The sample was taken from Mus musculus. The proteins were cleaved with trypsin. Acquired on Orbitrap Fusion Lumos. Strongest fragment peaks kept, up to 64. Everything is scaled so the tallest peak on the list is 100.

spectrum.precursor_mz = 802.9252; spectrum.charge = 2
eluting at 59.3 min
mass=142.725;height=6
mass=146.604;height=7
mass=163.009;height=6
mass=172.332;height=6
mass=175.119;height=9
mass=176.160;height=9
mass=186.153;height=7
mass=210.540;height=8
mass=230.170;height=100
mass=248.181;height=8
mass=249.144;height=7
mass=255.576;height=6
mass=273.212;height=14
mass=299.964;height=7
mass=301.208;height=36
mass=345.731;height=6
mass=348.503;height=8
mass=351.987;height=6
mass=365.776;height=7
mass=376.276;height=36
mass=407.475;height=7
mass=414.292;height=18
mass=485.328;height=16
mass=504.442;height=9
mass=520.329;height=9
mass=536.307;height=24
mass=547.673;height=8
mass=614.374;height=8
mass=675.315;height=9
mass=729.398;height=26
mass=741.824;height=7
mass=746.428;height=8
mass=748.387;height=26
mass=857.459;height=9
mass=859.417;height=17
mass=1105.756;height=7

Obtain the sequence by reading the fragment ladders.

A neutral mass of 1603.836 Da follows from the precursor at m/z 802.9252 with charge 2+.

In the y series, reading runs from the C-terminus and begins at water plus a proton (19.018):
y1 376.276: +357.258 = K(+229.16)
y2 536.307: +160.031 = C(+57.02)
y4 748.387: +212.080 = possibly D + P (order not shown)
Step from the last y ion to MH+: 856.46 = residues left unassigned

The b ladder begins at 1.007 (a proton) and is read from the N-terminus:
b1 301.208: +300.201 = A with the terminal +229.16
b2 414.292: +113.084 = L/I
b3 485.328: +71.036 = A
b4 614.374: +129.046 = E
b5 729.398: +115.024 = D
b6 857.459: +128.061 = Q

Combined: [+229.1629]-ALAEDQ(212.080 Da)C[+57.0215]K[+229.1629]. These steps give only the mass of each gap. Read L as L or I.

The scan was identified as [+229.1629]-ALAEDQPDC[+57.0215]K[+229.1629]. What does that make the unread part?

Gap 212.080 -> PD (212.080)
Its calculated mass is 1603.828 Da, and the precursor gives 1603.836.

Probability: 0.99
Fragment matches: y1 at 376.276; y2 at 536.307; y4 at 748.387; b1 at 301.208; b2 at 414.292; b3 at 485.328; b4 at 614.374; b5 at 729.398; b6 at 857.459; y5-NH3 at 859.417; a1 at 273.212; cleaved tag at 230.170